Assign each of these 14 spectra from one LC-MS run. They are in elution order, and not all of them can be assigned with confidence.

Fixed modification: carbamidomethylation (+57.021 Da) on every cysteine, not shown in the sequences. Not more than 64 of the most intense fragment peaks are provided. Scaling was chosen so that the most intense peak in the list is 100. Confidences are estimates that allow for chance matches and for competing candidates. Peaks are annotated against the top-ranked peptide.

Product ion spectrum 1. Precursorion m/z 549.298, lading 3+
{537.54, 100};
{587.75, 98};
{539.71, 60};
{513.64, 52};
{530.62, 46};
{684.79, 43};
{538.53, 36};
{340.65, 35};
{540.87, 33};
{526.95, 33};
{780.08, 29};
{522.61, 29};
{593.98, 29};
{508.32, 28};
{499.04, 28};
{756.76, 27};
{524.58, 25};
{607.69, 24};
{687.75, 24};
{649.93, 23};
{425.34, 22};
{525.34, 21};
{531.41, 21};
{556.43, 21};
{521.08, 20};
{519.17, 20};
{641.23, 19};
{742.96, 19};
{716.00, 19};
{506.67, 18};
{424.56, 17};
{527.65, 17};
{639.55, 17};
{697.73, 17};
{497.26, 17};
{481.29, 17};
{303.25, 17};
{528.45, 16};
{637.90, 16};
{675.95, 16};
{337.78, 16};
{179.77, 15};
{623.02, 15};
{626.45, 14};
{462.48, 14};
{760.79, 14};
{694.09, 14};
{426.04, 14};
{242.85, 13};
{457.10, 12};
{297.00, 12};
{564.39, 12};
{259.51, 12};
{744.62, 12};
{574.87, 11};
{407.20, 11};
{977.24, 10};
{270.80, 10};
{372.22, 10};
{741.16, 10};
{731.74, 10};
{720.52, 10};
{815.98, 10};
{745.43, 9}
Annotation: none made
Peptide: no confident match

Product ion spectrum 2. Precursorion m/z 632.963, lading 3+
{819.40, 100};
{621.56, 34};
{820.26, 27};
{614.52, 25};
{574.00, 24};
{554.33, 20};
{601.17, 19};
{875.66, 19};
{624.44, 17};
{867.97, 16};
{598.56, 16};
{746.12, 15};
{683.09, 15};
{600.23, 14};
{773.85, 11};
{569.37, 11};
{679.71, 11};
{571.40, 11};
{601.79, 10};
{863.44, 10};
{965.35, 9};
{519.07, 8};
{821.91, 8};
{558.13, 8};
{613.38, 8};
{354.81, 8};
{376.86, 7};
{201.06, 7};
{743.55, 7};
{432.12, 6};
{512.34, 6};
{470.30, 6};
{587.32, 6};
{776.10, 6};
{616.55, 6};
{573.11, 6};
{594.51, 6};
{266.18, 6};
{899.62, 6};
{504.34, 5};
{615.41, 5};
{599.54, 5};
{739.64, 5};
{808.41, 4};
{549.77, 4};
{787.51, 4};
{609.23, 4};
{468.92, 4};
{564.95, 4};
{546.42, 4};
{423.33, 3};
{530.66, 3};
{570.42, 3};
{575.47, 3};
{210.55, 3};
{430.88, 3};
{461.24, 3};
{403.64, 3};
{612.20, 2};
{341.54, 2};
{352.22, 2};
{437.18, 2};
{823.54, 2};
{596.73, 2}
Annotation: 600.23 y15^3 or y10-H2O^2 | 683.09 y11^2 | 776.10 y13^2 | 808.41 b7 | 819.40 y14^2 | 899.62 y15^2
Peptide: VCSGEFKPGM[Oxidation]DVYVHR, very high, 98%

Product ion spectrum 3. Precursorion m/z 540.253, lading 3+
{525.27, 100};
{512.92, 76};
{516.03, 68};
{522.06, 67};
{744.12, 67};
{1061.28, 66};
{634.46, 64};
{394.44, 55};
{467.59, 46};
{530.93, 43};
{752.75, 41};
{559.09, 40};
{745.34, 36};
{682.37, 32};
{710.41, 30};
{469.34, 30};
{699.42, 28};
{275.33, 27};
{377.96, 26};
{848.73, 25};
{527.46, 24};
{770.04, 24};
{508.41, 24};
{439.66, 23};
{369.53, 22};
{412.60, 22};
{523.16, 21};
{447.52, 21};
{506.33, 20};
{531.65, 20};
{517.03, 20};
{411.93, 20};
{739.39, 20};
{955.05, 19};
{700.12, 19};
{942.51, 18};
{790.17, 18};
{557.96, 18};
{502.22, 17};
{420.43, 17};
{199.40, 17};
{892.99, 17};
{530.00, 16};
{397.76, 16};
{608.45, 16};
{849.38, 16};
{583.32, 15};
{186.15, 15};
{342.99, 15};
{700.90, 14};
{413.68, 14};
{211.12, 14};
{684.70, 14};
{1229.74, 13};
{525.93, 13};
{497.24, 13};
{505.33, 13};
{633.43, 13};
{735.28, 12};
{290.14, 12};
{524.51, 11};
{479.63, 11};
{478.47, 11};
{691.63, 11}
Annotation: none made
Peptide: none found

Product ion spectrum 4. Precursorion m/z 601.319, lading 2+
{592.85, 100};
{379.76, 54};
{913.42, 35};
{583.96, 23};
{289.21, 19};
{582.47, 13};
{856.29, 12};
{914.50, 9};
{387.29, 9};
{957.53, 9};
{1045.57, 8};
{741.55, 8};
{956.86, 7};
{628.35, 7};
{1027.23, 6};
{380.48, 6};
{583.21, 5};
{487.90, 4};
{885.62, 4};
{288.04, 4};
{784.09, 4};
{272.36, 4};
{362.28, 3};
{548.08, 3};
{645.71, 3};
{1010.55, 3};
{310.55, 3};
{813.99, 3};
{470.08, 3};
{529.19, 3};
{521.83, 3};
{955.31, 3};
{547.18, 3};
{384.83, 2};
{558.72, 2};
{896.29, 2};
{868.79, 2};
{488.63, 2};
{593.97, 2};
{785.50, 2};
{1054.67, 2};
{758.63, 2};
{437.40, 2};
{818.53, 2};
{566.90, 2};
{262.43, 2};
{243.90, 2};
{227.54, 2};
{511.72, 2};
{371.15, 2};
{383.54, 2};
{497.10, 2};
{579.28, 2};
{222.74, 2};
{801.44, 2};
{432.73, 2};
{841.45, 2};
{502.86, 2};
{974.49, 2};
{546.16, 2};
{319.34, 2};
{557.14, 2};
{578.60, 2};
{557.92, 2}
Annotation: 289.21 y2 | 379.76 y6^2 | 437.40 y7^2 | 487.90 y8^2 | 856.29 y7-NH3 | 896.29 b8-NH3 | 913.42 b8 | 914.50 b8 isotope | 957.53 y8-NH3 | 1010.55 b9-NH3
Peptide: NLTDLARENR, high, 95%

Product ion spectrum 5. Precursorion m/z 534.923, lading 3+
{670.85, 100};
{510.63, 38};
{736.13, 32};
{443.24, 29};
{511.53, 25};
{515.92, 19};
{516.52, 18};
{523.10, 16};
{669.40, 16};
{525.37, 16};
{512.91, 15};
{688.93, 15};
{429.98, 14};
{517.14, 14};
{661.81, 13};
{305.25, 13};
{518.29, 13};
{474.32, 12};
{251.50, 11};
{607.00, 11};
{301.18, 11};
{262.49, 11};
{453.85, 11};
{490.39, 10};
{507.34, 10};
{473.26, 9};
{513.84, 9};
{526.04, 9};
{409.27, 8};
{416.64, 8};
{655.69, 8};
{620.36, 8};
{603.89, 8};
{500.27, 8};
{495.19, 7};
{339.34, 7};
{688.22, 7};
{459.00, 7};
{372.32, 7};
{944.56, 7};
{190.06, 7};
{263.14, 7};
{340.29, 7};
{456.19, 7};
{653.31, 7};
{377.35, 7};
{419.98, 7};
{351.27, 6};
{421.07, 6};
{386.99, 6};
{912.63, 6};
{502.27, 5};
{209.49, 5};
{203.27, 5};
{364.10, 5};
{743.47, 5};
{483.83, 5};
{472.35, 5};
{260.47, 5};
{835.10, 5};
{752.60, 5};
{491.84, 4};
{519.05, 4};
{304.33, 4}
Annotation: none made
Peptide: unassigned

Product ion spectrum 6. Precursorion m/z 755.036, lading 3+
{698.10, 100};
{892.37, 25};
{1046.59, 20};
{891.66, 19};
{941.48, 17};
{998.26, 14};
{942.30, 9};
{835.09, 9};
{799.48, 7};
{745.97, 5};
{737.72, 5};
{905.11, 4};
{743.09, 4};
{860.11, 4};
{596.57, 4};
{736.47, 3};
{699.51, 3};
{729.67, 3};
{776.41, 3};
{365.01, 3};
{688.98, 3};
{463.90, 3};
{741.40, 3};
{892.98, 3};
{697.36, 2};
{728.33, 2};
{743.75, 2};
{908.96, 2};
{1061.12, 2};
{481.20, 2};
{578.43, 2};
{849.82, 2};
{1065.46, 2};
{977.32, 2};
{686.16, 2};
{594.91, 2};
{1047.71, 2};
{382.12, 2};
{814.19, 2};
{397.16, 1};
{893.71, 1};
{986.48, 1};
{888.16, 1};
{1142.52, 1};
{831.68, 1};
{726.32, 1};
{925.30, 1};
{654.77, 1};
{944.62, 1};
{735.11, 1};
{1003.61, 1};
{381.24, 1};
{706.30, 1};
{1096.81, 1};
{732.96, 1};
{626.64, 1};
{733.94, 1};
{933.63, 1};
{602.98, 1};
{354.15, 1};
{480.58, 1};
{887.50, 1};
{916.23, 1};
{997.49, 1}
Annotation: 481.20 b5 | 578.43 b6-NH3 | 596.57 y10^2 | 698.10 y18^3 | 776.41 y6-NH3 | 799.48 y13^2 | 835.09 y14^2 | 892.37 y15^2 | 941.48 y16^2 | 998.26 y17^2 | 1046.59 y18^2
Peptide: GNPLVNAM[Oxidation]CVGLIDQKDM[Oxidation]QK, high, 90%

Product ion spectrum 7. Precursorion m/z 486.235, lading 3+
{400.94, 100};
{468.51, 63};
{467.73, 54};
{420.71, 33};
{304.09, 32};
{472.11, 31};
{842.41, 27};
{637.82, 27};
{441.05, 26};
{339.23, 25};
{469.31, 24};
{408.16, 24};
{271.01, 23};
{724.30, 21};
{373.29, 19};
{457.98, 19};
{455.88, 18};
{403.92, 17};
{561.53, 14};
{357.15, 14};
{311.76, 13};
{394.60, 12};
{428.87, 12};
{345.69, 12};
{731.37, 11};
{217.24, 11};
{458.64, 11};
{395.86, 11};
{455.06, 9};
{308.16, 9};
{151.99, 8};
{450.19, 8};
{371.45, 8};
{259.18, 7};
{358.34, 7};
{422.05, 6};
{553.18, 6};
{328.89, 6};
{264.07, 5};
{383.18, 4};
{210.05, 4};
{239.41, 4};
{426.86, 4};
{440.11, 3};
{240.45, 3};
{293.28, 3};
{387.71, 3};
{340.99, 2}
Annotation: none made
Peptide: no reliable match

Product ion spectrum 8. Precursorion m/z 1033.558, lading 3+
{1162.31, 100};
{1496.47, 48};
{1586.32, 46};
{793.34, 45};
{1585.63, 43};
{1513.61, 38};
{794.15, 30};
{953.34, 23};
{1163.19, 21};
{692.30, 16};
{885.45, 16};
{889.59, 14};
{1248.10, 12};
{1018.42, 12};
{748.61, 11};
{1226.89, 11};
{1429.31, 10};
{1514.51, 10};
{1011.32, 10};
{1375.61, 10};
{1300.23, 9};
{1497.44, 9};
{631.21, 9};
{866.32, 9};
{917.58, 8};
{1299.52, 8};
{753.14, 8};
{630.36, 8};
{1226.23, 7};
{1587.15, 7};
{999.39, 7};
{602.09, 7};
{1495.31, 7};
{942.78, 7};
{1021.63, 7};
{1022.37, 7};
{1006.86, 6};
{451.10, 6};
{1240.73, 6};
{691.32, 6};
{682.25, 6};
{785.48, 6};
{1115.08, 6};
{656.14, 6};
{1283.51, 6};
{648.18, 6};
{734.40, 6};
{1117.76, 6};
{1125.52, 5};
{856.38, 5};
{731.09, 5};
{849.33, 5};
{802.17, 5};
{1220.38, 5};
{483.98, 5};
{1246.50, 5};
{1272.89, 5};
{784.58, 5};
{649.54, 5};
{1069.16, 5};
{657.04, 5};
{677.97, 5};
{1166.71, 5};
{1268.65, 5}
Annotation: 631.21 b5-NH3 | 648.18 b5 | 793.34 y14^2 | 856.38 b7-NH3 | 885.45 y16^2 | 889.59 y8 | 953.34 y25^3 | 1006.86 y18^2 | 1018.42 y9 | 1162.31 y21^2 | 1226.23 y22^2 | 1246.50 y11 | 1299.52 y23^2 | 1375.61 y12 | 1429.31 y25^2 | 1513.61 b13 | 1514.51 b13 isotope | 1585.63 y14
Peptide: QLMQFKPNVQDAIPIEEVESAESIVKR, high, 90%

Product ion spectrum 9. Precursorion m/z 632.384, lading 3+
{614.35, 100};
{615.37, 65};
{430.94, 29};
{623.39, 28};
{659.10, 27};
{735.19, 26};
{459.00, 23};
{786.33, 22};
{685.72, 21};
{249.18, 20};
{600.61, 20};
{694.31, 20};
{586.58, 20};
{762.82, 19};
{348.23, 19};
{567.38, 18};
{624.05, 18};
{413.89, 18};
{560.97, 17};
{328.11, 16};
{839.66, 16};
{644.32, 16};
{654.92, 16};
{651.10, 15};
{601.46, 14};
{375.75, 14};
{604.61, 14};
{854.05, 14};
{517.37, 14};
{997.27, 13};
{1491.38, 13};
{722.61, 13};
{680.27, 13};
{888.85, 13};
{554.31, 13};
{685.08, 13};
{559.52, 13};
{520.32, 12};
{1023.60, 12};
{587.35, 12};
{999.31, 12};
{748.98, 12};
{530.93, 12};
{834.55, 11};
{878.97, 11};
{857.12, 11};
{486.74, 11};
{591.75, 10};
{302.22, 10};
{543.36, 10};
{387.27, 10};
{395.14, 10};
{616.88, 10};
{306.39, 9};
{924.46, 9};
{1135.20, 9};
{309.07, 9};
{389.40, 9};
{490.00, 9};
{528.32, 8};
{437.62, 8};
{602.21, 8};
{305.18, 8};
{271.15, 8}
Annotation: none made
Peptide: no peptide assigned

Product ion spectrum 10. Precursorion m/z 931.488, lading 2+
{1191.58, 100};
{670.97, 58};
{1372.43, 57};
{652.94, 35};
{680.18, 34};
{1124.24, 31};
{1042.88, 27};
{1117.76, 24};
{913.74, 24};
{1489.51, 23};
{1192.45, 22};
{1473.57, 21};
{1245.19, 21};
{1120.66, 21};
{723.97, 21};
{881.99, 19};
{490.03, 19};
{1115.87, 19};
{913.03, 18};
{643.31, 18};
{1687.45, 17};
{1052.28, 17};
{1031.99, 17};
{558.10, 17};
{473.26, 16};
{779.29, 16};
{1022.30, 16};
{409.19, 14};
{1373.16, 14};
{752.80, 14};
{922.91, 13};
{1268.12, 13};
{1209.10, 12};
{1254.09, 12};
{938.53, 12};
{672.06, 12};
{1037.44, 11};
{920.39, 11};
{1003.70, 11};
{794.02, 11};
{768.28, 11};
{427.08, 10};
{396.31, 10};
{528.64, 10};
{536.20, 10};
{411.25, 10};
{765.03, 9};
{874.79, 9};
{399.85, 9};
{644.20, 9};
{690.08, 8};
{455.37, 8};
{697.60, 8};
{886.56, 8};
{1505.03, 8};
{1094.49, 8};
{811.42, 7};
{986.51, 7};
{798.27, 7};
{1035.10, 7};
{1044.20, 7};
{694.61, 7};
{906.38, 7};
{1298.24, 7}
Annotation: none made
Peptide: no confident match

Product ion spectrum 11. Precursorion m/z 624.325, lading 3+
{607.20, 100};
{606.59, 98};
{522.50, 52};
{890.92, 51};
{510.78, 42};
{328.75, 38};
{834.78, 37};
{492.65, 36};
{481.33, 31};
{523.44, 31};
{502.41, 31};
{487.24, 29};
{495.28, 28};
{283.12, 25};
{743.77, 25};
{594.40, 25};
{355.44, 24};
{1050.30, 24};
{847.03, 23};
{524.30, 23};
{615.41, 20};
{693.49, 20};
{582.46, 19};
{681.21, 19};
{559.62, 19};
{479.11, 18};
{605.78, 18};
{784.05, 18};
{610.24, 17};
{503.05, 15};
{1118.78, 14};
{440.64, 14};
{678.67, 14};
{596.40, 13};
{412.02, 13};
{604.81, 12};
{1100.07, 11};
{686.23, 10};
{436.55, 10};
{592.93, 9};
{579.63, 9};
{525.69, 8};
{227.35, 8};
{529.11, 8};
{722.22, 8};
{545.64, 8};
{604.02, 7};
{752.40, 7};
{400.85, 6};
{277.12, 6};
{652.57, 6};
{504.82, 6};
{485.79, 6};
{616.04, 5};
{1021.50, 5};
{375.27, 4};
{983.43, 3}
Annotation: none made
Peptide: unassigned

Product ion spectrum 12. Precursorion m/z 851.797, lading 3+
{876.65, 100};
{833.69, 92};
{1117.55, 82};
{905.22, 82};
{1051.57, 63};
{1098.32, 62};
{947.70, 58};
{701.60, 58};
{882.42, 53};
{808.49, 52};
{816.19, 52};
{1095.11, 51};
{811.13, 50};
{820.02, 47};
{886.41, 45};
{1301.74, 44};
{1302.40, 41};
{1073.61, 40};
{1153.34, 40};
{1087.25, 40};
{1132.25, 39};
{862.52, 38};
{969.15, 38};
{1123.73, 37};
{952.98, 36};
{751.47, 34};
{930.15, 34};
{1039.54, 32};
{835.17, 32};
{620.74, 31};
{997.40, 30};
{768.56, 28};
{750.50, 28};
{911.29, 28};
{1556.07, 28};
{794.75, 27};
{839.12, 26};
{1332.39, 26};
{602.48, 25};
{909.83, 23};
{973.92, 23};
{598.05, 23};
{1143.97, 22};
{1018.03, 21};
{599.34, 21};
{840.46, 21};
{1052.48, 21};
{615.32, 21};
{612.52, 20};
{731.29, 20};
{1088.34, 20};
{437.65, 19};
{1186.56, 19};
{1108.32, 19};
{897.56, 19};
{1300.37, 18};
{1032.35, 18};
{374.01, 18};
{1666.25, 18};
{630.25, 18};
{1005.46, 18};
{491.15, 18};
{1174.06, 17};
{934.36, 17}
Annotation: none made
Peptide: no peptide assigned

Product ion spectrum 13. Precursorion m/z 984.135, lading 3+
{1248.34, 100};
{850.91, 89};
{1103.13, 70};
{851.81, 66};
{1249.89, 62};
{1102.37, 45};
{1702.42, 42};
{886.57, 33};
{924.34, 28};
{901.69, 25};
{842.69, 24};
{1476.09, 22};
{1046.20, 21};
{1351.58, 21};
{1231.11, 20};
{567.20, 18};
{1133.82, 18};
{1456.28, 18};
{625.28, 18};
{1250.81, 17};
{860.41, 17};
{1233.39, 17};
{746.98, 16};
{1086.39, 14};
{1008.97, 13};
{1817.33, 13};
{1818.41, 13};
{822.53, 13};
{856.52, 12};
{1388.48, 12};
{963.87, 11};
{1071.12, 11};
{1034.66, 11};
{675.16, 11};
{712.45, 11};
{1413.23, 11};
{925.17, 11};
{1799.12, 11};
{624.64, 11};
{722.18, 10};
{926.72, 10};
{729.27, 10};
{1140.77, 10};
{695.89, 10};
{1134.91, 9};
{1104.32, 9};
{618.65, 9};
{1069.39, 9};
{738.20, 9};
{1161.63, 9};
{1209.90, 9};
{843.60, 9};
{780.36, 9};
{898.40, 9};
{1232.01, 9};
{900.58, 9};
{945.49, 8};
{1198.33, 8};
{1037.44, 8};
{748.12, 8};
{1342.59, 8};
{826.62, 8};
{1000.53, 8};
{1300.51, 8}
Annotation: 567.20 y10^2 | 624.64 y11^2 | 746.98 b7 | 748.12 b7 isotope | 850.91 y15^2 | 924.34 y16^2 | 1046.20 y18^2 | 1102.37 y19^2 | 1209.90 y21^2 | 1233.39 b11-NH3 | 1248.34 y11 | 1388.48 b25^2 | 1702.42 b15
Peptide: GNEMTDVLNEFPELIDPNTGESLMER, high, 90%

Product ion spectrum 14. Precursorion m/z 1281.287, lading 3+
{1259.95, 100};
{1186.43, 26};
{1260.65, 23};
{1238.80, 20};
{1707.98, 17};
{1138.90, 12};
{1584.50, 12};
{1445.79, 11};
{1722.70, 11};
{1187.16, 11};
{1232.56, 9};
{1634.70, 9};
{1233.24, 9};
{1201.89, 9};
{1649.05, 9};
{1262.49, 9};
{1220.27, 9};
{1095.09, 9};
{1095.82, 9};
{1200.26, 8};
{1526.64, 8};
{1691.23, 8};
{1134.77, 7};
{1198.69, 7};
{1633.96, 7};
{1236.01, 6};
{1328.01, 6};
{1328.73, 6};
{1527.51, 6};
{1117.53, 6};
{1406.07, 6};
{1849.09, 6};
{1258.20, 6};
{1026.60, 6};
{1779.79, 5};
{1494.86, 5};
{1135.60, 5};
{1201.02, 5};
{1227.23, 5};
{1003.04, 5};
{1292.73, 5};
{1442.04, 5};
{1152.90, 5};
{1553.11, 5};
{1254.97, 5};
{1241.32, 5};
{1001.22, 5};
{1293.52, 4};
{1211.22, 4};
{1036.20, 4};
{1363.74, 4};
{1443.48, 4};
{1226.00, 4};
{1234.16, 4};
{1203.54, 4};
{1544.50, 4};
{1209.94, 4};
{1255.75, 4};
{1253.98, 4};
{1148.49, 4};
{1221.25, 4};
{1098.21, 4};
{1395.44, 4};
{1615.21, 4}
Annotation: 1095.09 y19^2 | 1138.90 b29^3 | 1186.43 y30^3 | 1201.89 y21^2 | 1220.27 y31^3 | 1292.73 b22^2 | 1363.74 b24^2 | 1526.64 y26^2 | 1584.50 y27^2 | 1634.70 b28^2 | 1649.05 y28^2 | 1707.98 b29^2 | 1722.70 y29^2
Peptide: ALTLFEDYTQEQVDHIVHEMALAAM[Oxidation]EQHM[Oxidation]PLAK, high, 95%

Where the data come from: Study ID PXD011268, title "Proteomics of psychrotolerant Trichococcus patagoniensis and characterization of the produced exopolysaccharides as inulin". Taxonomy: Trichococcus patagoniensis. Conditions of this sample: strain: DSM 18806T; material: cells; treatment: growth at 30 °C; extract: French press lysate, in-gel tryptic digest; fraction: gel slice a. Proteins were subjected to digestion with trypsin. For these measurements the instrument was LTQ Orbitrap and fragmentation was done by CID. Fragment tolerance: 0.5 m/z.